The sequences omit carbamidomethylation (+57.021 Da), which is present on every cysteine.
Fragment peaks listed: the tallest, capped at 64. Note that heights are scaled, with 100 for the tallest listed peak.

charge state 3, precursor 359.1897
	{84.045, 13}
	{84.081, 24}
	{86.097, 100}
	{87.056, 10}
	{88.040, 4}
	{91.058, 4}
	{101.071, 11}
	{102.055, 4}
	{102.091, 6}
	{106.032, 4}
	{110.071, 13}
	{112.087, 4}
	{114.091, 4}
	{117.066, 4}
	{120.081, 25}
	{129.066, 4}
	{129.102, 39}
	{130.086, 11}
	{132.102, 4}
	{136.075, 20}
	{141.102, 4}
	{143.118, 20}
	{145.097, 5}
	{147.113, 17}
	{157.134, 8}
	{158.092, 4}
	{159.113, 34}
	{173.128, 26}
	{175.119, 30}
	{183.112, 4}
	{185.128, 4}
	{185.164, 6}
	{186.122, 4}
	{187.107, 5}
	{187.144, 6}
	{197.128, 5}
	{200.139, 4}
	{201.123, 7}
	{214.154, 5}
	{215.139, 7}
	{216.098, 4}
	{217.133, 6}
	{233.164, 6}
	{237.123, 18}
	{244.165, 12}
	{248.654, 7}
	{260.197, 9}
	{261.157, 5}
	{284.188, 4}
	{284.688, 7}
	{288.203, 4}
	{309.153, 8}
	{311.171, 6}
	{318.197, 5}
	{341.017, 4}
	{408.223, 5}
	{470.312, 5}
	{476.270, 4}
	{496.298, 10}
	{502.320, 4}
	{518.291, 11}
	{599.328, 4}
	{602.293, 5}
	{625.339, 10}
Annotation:
- Imm-E-H2O, 84.045
- Imm-L/I, 86.097
- Imm-E, 102.055
- Imm-H, 110.071
- Imm-R-NH3, 112.087
- Imm-Y, 136.075
- y1-NH3, 158.092
- a2, 159.113
- y1, 175.119
- b2, 187.107
- y4^2, 248.654
- y2, 288.203
- y4, 496.298
- y5, 625.339
ID: SVTYEHALR
Estimated confidence: fair
Could also be: n/a

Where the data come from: The digest was prepared with trypsin. Acquisition details: instrument Q Exactive, fragmentation HCD.